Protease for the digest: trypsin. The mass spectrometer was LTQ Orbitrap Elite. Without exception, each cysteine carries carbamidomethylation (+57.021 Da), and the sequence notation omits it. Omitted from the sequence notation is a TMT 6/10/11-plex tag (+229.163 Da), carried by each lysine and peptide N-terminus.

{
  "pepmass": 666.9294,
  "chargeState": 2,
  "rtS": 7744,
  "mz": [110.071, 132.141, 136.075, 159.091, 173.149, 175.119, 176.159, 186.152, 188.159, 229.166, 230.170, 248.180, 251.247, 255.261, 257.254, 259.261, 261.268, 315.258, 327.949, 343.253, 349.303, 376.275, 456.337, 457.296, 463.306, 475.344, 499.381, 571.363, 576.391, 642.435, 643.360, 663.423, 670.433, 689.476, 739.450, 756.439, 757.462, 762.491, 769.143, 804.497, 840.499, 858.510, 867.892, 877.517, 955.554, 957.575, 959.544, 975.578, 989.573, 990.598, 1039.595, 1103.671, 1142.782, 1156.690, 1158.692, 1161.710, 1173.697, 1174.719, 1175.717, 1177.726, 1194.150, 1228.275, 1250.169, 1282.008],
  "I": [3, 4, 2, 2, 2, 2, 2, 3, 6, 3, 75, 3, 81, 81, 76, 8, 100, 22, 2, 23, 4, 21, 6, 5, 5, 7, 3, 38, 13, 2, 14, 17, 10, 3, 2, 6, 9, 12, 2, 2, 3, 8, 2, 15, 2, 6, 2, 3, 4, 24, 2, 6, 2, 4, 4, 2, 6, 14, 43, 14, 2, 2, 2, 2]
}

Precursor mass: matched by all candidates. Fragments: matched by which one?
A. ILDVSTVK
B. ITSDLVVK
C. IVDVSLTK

A - ILDVSTVK. Match counts for b and y ions: 14 for A, 6 for B and 4 for C.

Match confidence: 99%
Annotation: intact tag = 230.17, a_1 = 315.26, b_1 = 343.25, y_1 = 376.28, b_2 = 456.34, y_2 = 475.34, b_3 = 571.36, y_3 = 576.39, a_4 = 642.44, y_4 = 663.42, b_4 = 670.43, b_5-H2O = 739.45, b_5 = 757.46, y_5 = 762.49, b_6-H2O = 840.50, b_6 = 858.51, y_6 = 877.52, b_7 = 957.58, y_7 = 990.60